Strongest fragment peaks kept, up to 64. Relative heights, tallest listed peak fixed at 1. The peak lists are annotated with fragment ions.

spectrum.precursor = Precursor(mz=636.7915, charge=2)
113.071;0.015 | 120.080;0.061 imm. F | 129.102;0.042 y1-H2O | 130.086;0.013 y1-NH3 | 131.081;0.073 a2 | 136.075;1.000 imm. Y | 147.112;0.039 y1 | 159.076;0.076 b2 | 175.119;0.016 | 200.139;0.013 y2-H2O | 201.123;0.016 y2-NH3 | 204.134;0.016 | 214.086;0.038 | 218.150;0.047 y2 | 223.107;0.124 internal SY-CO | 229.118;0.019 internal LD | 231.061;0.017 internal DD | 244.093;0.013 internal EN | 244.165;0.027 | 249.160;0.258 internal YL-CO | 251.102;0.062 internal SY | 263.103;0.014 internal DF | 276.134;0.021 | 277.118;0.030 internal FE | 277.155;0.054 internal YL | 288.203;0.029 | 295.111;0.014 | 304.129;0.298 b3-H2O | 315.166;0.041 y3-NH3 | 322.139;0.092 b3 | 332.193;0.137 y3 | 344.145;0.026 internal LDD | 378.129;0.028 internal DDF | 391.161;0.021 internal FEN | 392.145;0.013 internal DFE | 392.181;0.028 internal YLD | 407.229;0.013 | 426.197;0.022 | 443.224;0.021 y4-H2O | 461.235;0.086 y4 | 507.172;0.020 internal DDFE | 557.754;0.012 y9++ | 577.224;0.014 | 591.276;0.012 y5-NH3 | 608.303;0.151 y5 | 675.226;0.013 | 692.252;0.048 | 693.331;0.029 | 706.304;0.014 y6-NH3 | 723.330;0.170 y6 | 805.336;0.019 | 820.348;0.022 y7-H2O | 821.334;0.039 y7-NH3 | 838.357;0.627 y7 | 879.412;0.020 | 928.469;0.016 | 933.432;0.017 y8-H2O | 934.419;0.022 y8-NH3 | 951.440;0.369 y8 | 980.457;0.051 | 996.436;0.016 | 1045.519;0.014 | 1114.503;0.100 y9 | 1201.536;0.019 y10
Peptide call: ASYLDDFENAK (prob. 99%)
Modifications: none
Elemental formula: C56H81N13O21
Cleavages seen: 10 of 10
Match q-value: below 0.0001
Precursor neutral mass: 1271.568 Da
Order not shown by the fragments: none

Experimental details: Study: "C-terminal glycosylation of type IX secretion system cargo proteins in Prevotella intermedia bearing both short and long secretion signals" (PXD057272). Sampled organism(s): Prevotella intermedia ATCC 25611 = DSM 20706. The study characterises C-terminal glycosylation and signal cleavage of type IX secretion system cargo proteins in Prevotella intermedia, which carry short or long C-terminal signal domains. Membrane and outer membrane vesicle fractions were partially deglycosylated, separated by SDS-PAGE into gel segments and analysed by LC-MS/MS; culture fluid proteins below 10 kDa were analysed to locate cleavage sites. Sample details: strain: ATCC 25611; medium: brain-heart infusion and tryptic soy broth with hemin, vitamin K and cysteine; time: 24 h growth. The protease here was trypsin. Source instrument: Orbitrap Fusion Lumos.